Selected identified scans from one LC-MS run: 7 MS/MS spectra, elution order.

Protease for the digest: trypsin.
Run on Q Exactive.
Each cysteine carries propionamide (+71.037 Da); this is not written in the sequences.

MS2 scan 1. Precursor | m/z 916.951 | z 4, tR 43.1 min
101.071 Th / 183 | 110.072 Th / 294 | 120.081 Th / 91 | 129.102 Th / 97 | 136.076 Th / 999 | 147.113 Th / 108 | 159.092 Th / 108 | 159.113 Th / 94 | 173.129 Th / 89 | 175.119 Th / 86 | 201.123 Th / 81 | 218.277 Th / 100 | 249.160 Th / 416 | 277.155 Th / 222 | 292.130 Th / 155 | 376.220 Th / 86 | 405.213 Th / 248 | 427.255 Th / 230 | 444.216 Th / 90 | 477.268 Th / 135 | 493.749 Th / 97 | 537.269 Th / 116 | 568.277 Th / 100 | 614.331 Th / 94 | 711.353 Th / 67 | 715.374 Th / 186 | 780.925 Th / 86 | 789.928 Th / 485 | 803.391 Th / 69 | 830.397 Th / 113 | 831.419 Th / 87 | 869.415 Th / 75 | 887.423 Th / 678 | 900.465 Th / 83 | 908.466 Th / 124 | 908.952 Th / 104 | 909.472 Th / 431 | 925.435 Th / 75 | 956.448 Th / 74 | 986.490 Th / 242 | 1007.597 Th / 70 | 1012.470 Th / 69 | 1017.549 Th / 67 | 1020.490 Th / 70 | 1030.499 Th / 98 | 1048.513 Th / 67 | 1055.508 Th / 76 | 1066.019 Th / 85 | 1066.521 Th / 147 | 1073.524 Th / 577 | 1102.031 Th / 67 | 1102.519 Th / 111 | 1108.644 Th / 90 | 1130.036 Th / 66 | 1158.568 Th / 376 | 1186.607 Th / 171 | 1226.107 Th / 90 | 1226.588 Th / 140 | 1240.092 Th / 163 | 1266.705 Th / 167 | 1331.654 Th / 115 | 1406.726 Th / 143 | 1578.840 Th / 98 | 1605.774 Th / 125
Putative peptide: IYQYLTEHGLSYHPLWEQGYLSVGDTHTTQK
ID confidence: confident
Lower-ranked matches: none found
Bonds covered: 18 of 30
Measured neutral mass: 3663.775 Da
Matched peaks: y_1 +K at 147.113, y_3 +TQ at 376.220, y_4 +T at 477.268, y_5 +H at 614.331, y_6 +T at 715.374, y_7 +D at 830.397, y_8 +G at 887.423, y_8 2+ at 444.216, y_9 +V at 986.490, y_9 2+ at 493.749, y_10 +S at 1073.524, y_10 2+ at 537.269, y_11 +L at 1186.607, y_16 2+ at 925.435, y_18 2+ +PL at 1030.499, b_2 +IY at 277.155, b_3 +Q at 405.213, b_4 +Y at 568.277, b_8 at 1048.513, b_13 at 1605.774, b_13 2+ at 803.391, b_15 2+ +PL at 908.466, b_17 2+ +WE at 1066.019, b_19 2+ +QG at 1158.568, b_20 2+ +Y at 1240.092, y_1-H2O at 129.102, y_8-H2O at 869.415, y_10-H2O at 1055.508, y_12-H2O at 1331.654, a_2 at 249.160, int. LS-CO at 173.129, int. LS at 201.123, int. YQ at 292.130, Imm-Q at 101.071, Imm-H at 110.072, Imm-Y at 136.076, Imm-W at 159.092, b_17 2+ isotope at 1066.521

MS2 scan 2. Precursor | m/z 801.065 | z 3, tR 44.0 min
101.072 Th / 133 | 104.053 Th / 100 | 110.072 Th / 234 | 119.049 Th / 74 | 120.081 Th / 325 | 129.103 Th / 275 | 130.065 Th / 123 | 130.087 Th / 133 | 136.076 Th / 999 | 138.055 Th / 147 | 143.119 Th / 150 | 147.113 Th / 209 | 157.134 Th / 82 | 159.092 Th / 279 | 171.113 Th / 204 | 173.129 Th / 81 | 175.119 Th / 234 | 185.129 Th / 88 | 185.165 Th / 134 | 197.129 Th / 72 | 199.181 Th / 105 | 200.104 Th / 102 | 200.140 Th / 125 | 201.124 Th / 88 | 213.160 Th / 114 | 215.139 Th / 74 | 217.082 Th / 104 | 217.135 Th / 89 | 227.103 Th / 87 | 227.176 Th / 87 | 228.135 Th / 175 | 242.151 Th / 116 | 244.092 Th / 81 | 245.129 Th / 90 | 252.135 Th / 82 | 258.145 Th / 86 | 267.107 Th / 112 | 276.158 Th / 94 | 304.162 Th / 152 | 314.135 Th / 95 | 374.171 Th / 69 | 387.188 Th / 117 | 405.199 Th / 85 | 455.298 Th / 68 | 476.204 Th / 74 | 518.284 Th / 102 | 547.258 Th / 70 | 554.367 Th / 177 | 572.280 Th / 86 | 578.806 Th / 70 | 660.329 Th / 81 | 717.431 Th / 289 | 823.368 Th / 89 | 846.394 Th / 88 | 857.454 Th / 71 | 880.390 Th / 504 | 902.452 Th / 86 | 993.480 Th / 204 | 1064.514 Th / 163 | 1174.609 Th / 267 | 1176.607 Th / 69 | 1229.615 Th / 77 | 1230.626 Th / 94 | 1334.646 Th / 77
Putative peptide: KGGVIVYPTDSGYALGCMLEEK
ID confidence: confident
Lower-ranked matches: none found
Bonds covered: 12 of 21
Measured neutral mass: 2400.173 Da
Matched peaks: y_1 +K at 147.113, y_2 +E at 276.158, y_3 +E at 405.199, y_4 +L at 518.284, y_6 +CM at 823.368, y_7 +G at 880.390, y_8 +L at 993.480, y_9 +A at 1064.514, b_5 at 455.298, b_6 +V at 554.367, b_7 +Y at 717.431, b_12 at 1174.609, y_1-H2O at 129.103, y_1-NH3 at 130.087, y_2-H2O at 258.145, y_3-H2O at 387.188, b_12-H2O 2+ at 578.806, b_13-H2O 2+ at 660.329, int. LG-CO at 143.119, int. AL-CO at 157.134, int. LG at 171.113, int. AL at 185.129, int. VI-CO at 185.165, int. VI at 213.160, int. TD at 217.082, int. ALG at 242.151, int. PTD at 314.135, int. LGCM at 476.204, Imm-M at 104.053, Imm-Y at 136.076

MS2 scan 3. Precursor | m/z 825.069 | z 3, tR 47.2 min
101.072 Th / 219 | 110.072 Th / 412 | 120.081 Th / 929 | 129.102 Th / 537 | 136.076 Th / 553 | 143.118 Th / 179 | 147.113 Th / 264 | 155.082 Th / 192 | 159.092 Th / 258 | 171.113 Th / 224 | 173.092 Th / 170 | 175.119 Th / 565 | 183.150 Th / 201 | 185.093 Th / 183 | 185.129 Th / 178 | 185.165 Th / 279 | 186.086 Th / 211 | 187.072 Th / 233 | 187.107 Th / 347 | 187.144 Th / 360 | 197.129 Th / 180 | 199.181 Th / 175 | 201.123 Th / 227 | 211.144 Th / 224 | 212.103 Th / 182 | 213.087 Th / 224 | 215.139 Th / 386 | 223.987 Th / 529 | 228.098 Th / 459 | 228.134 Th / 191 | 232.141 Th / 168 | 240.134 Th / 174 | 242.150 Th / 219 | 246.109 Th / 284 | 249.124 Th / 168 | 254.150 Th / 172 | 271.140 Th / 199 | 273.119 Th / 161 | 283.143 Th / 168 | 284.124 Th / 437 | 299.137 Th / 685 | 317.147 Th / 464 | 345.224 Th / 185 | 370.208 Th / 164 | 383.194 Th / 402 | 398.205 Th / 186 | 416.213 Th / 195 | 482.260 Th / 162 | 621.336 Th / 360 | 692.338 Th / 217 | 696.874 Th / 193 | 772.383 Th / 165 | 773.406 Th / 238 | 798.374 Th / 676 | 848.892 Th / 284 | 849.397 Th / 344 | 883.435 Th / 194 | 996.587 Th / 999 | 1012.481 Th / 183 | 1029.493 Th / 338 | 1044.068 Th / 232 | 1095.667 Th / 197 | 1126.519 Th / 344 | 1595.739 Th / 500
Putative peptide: SGTAVFTLTPDEKNEFDFEIGR
ID confidence: confident
Lower-ranked matches: none found
Bonds covered: 13 of 21
Measured neutral mass: 2472.185 Da
Matched peaks: y_1 +R at 175.119, y_2 +G at 232.141, y_3 +I at 345.224, y_5 +FE at 621.336, y_7 +FD at 883.435, y_8 +E at 1012.481, y_9 +N at 1126.519, y_11 2+ +EK at 692.338, y_13 +PD at 1595.739, y_13 2+ at 798.374, y_14 2+ +T at 848.892, y_17 2+ +FTL at 1029.493, b_3 +SGT at 246.109, b_4 +A at 317.147, b_5 +V at 416.213, b_3-H2O at 228.098, b_4-H2O at 299.137, b_5-H2O at 398.205, Imm-F at 120.081, y_14 2+ isotope at 849.397

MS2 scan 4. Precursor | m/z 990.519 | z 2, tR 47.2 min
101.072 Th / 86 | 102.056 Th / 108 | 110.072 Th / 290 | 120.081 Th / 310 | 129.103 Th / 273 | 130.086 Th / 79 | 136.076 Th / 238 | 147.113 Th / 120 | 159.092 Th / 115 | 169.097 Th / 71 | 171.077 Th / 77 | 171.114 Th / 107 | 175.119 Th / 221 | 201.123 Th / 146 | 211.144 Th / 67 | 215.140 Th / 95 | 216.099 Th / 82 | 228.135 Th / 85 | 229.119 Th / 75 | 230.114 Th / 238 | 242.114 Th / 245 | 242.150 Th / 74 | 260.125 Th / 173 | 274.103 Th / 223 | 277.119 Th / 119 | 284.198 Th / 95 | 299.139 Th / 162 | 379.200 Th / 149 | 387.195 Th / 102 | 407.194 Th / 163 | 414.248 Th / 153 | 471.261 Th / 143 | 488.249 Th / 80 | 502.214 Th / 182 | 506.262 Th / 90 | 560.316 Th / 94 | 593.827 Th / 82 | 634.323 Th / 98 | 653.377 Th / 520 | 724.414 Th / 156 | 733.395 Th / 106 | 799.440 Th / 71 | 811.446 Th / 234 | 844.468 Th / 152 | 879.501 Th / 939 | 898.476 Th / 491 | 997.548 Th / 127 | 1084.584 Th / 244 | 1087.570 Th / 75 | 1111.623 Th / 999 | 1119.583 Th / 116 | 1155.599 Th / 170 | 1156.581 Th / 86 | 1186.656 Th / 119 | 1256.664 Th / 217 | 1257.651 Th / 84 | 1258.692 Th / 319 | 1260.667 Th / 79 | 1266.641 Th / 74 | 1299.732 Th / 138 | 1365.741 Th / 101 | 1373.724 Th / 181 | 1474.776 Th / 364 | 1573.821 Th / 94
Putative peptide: SGEIDITNSAIPPYLYVK
ID confidence: fairly confident
Lower-ranked matches: none found
Bonds covered: 5 of 17
Measured neutral mass: 1979.023 Da
Matched peaks: y_1 +K at 147.113, y_7 at 879.501, y_12 at 1365.741, b_3 +SGE at 274.103, b_5 +ID at 502.214, y_1-H2O at 129.103, y_1-NH3 at 130.086, Imm-E at 102.056, Imm-Y at 136.076

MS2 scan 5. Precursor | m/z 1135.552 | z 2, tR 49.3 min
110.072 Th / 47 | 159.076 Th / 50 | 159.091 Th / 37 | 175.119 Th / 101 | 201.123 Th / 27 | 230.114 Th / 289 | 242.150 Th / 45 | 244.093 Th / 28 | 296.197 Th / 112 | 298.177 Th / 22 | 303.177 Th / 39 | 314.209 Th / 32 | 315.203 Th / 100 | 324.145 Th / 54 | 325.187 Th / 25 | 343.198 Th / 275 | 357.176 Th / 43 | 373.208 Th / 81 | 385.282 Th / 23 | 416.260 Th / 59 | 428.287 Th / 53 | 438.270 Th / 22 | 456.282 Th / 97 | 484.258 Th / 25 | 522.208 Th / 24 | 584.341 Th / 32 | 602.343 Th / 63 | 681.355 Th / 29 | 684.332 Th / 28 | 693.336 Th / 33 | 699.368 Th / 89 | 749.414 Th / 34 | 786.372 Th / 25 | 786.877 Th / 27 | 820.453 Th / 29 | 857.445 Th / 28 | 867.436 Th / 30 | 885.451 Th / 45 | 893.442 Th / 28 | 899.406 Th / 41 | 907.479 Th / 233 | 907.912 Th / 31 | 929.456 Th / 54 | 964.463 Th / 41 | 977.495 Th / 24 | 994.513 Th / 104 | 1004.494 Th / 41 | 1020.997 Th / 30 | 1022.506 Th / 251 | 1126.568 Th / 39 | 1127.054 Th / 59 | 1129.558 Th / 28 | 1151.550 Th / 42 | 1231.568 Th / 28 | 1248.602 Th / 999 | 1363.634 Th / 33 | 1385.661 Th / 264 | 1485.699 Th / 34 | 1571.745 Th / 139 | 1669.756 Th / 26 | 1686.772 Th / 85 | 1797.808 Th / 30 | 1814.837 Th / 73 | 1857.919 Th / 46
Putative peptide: TGALIQDWHPEDSAFWLQR
ID confidence: confident
Lower-ranked matches: none found
Bonds covered: 17 of 18
Measured neutral mass: 2269.089 Da
Matched peaks: y_1 +R at 175.119, y_2 +Q at 303.177, y_3 +L at 416.260, y_4 +W at 602.343, y_5 +F at 749.414, y_6 +A at 820.453, y_7 +S at 907.479, y_9 +ED at 1151.550, y_11 +HP at 1385.661, y_11 2+ at 693.336, y_12 +W at 1571.745, y_12 2+ at 786.372, y_13 +D at 1686.772, y_14 +Q at 1814.837, y_14 2+ at 907.912, y_15 2+ +I at 964.463, y_16 2+ +L at 1020.997, b_2 +TG at 159.076, b_3 +A at 230.114, b_4 +L at 343.198, b_5 +I at 456.282, b_6 +Q at 584.341, b_7 +D at 699.368, b_8 +W at 885.451, b_9 +H at 1022.506, b_11 +PE at 1248.602, b_12 +D at 1363.634, y_11-H2O 2+ at 684.332, y_13-NH3 at 1669.756, y_14-NH3 at 1797.808, y_14-NH3 2+ at 899.406, b_4-H2O at 325.187, b_5-H2O at 438.270, b_7-H2O at 681.355, b_8-H2O at 867.436, b_9-H2O at 1004.494, b_11-NH3 at 1231.568, a_4 at 315.203, a_5 at 428.287, a_9 at 994.513, precursor-NH3 2+ at 1127.054, int. IQ at 242.150, int. QD at 244.093, int. WH at 324.145, int. IQD at 357.176, Imm-H at 110.072, Imm-W at 159.091, y_12 2+ isotope at 786.877

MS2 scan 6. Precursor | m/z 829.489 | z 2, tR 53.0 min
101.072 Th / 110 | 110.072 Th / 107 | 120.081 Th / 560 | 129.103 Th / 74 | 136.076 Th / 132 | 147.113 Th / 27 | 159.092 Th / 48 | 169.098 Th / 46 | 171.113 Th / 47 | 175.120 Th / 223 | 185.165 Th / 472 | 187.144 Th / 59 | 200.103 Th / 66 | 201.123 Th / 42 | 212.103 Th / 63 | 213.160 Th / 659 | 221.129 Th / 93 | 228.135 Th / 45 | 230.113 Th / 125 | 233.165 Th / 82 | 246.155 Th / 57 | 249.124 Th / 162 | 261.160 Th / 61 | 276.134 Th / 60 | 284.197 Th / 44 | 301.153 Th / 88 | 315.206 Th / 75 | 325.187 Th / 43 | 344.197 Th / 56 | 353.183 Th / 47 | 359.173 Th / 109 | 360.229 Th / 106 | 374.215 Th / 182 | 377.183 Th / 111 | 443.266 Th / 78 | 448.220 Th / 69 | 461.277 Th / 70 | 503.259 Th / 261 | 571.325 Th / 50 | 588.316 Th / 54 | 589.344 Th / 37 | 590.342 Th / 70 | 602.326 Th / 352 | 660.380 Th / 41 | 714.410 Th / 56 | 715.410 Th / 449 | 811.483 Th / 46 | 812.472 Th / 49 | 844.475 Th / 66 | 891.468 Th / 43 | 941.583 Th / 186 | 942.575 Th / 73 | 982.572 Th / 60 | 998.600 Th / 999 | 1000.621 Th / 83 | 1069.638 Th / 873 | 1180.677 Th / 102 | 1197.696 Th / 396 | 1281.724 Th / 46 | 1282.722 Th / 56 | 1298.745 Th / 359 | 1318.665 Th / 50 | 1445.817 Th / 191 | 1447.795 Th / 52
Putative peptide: VLFTQAGLLLVEQAR
ID confidence: confident
Lower-ranked matches: none found
Bonds covered: 12 of 14
Measured neutral mass: 1656.963 Da
Matched peaks: y_1 +R at 175.120, y_2 +A at 246.155, y_3 +Q at 374.215, y_4 +E at 503.259, y_5 +V at 602.326, y_6 +L at 715.410, y_8 +LL at 941.583, y_9 +G at 998.600, y_10 +A at 1069.638, y_11 +Q at 1197.696, y_12 +T at 1298.745, y_13 +F at 1445.817, b_2 +VL at 213.160, b_3 +F at 360.229, b_4 +T at 461.277, y_11-NH3 at 1180.677, y_11-H2O 2+ at 590.342, y_12-NH3 at 1281.724, y_13-H2O 2+ at 714.410, b_4-H2O at 443.266, b_5-H2O at 571.325, b_8-H2O at 812.472, a_2 at 185.165, int. GL at 171.113, int. QA at 200.103, int. TQ-H2O at 212.103, int. FT-CO at 221.129, int. TQ at 230.113, int. LF-CO at 233.165, int. FT at 249.124, int. LF at 261.160, int. GLL at 284.197, int. TQA at 301.153, int. FTQ-H2O at 359.173, int. FTQ at 377.183, int. FTQA at 448.220, Imm-Q at 101.072, Imm-F at 120.081, y_12-NH3 isotope at 1282.722

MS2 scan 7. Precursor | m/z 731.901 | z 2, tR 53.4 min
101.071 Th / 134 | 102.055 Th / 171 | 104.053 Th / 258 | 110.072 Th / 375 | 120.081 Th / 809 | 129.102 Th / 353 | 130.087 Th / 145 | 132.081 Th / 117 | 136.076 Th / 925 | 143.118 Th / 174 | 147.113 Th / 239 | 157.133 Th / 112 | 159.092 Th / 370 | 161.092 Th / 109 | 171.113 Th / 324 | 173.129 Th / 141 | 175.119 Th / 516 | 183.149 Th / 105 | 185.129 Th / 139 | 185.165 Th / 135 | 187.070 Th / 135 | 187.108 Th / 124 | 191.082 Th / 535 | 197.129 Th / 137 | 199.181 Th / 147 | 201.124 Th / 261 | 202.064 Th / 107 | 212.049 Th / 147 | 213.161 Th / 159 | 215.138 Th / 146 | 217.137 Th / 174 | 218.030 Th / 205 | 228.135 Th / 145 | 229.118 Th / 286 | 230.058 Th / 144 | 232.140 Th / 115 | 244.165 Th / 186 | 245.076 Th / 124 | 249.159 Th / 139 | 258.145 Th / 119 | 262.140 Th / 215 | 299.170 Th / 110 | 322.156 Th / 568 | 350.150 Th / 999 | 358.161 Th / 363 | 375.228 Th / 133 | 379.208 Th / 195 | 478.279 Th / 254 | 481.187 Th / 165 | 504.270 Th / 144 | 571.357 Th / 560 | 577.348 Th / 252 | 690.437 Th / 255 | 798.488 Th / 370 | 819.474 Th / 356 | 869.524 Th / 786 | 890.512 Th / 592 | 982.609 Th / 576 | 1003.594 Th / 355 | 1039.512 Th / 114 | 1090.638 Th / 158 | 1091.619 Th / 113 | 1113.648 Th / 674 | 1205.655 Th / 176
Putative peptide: YWMIANIPVSLR
ID confidence: confident
Lower-ranked matches: none found
Bonds covered: 7 of 11
Measured neutral mass: 1461.787 Da
Matched peaks: y_1 +R at 175.119, y_3 +SL at 375.228, y_5 +PV at 571.357, y_7 +NI at 798.488, y_8 +A at 869.524, y_9 +I at 982.609, y_10 +M at 1113.648, b_2 +YW at 350.150, b_3 +M at 481.187, a_2 at 322.156, int. IAN at 299.170, Imm-M at 104.053, Imm-Y at 136.076, Imm-W at 159.092